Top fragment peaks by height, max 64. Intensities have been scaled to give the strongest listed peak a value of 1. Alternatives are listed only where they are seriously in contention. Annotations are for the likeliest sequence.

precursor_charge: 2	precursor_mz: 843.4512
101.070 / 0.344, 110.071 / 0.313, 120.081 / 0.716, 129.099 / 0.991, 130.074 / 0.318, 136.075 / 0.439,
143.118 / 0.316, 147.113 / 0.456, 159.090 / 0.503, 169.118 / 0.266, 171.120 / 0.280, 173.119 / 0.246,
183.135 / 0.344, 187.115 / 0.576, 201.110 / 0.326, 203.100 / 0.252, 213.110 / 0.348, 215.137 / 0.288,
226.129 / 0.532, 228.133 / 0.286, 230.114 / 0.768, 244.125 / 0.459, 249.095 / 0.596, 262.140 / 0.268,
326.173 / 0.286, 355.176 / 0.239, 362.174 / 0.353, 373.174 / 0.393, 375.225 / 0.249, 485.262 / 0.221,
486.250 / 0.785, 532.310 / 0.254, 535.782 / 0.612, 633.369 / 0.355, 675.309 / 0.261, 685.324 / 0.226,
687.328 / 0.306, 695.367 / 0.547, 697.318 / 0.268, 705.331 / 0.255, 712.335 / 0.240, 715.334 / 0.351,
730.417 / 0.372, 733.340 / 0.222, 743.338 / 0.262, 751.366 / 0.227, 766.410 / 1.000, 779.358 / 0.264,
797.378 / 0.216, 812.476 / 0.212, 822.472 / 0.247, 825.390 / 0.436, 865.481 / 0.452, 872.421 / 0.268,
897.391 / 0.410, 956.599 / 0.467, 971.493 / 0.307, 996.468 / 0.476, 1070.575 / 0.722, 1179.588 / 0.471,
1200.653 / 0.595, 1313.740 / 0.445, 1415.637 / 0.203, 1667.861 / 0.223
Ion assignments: 101.070 (immonium Q) | 147.113 (y1) | 244.125 (b2) | 262.140 (y2) | 373.174 (b3) | 375.225 (y3) | 486.250 (b4) | 535.782 (b9²⁺) | 730.417 (y6) | 825.390 (b7-H2O) | 1200.653 (y10) | 1313.740 (y11)
Likeliest peptide: DKELEDILNQILDK
How sure: high, 99%
Lower-ranked matches: n/a
Mods: none; Chemical formula: C73H124N18O27; Measured neutral mass: 1684.888 Da; Order not shown by the fragments: D1-K2, E5-L8, Q10-I11
Likely also present: AVGDNDPLDVLEIGEQVAYTGQVK [z=3] - 228.133 (b3) | 532.310 (y5) | 766.410 (y7) | 865.481 (y8) | 996.468 (b10)

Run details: Peptides were generated by digestion with trypsin.